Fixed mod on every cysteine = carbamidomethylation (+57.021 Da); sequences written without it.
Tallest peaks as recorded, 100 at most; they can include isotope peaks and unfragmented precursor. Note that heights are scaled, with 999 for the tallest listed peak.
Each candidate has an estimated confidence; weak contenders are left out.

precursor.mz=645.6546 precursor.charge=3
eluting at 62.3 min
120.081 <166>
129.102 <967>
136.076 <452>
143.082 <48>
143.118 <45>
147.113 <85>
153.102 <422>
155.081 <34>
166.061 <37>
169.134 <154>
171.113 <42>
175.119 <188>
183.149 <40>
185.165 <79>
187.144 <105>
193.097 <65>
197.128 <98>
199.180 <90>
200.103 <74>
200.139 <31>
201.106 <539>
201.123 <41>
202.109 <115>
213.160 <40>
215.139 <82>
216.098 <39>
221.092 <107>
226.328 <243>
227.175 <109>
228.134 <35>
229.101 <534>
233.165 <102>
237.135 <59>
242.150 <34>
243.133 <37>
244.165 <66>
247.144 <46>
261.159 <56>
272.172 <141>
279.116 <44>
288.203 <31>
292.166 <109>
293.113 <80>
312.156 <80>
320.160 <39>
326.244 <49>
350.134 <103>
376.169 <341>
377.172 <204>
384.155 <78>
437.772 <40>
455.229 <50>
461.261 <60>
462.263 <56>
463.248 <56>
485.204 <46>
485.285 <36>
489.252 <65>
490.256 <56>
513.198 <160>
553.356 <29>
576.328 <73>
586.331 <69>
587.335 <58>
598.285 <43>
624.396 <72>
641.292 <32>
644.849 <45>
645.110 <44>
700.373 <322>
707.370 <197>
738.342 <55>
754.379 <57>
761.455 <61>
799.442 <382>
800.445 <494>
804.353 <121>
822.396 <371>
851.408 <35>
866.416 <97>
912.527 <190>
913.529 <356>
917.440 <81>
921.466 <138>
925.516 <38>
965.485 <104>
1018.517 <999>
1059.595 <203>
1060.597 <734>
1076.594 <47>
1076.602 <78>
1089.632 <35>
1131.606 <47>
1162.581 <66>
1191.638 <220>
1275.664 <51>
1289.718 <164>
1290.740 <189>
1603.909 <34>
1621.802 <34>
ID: YKYGYEIPVDMLCKR - secure
Formula: C88H135N21O24S2
Monoisotopic mass: 1933.9430 Da
Error: -0.5 ppm
Bond coverage: 10 of 14
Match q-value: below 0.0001
Taxon: Rattus norvegicus
Order not shown by the fragments: Y1-K2, G4-E6, C13-K14
Peak identities: immonium Y 136.076, y1 175.119, b2 292.166, PVD internal 312.156, GYE internal 350.134, YGY internal 384.155, b3 455.229, y3 463.248, YGYE internal 513.198, y4 576.328, y5 707.370, b6 804.353, y6 822.396, b7 917.440, y7 921.466, y8 1018.517, y9 1131.606

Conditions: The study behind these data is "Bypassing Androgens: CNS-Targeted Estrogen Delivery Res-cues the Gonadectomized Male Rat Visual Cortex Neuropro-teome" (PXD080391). Sampled organism(s): Rattus norvegicus. Sample details: strain: Brown Norway; material: visual cortex. The proteins were cleaved with trypsin. Measured on Orbitrap Exploris 480.